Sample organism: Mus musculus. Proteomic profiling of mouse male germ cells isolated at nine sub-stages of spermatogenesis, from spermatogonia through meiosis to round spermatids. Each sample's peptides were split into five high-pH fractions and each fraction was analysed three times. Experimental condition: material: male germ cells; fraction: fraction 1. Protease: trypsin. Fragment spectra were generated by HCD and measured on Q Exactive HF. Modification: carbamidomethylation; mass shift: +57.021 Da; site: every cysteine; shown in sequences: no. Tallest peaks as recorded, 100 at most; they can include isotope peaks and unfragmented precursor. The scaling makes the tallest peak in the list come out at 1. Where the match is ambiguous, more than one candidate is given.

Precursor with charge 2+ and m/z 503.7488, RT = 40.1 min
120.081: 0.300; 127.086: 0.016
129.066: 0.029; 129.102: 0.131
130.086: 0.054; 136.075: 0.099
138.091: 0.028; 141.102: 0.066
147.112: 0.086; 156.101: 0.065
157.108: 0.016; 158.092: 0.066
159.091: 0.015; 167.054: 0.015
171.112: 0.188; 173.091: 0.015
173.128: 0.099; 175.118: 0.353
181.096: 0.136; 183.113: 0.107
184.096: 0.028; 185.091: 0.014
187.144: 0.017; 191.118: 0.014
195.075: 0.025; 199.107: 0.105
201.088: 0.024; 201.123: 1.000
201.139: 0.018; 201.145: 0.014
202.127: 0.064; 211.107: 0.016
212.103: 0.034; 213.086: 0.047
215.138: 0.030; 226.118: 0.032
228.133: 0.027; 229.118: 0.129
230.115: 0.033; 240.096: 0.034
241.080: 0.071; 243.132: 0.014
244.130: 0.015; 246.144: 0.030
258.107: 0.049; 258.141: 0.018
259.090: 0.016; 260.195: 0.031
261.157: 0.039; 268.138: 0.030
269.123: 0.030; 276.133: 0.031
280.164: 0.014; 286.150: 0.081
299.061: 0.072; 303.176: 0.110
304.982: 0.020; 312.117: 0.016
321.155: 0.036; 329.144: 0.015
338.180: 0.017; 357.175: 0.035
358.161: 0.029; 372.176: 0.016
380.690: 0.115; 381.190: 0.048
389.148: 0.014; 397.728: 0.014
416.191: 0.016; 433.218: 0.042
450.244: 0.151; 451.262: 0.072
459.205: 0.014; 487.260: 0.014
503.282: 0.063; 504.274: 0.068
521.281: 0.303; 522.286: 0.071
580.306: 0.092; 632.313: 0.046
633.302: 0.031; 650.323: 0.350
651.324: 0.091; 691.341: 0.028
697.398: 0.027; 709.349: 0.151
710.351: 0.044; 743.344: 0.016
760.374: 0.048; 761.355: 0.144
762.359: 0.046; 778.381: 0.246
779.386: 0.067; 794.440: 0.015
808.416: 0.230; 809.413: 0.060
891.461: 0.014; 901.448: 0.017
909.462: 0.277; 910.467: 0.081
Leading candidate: DLQEAFQR (very strong)
Elemental formula: C43H67N13O15; Monoisotopic mass: 1005.4880 Da; Precursor error: -4.9 ppm; Intensity explained: 55%; Bond coverage: 7 of 7
Ion assignments:
  201.123 a2
  175.118 y1
  650.323 y5
  521.281 y4
  120.081 imm. F
  778.381 y6
  450.244 y3
  761.355 y6-17
  229.118 b2
  380.690 y6-18^2
  303.176 y2
  651.324 y5 13C
  286.150 y2-17
  522.286 y4 13C
  779.386 y6 13C
  158.092 y1-17
  202.127 a2 13C
  258.107 internal QE
  760.374 y6-18
  381.190 y6-18^2 13C
  762.359 y6-17 13C
  632.313 y5-18
  433.218 y3-17
  357.175 b3
  240.096 internal QE-18
  230.115 internal QE-28
  633.302 y5-17
  276.133 internal FQ
  201.088 internal EA
  157.108 y1-18
  211.107 b2-18
  329.144 internal QEA
  173.091 internal EA-28
  891.461 y7
Likely interfering peptide: PTVEELYR, 2+, precursor 503.76. Ions: b2 199.107, y2 338.180, y3 451.262, y4 580.306, y5 709.349, y6 808.416, y7 909.462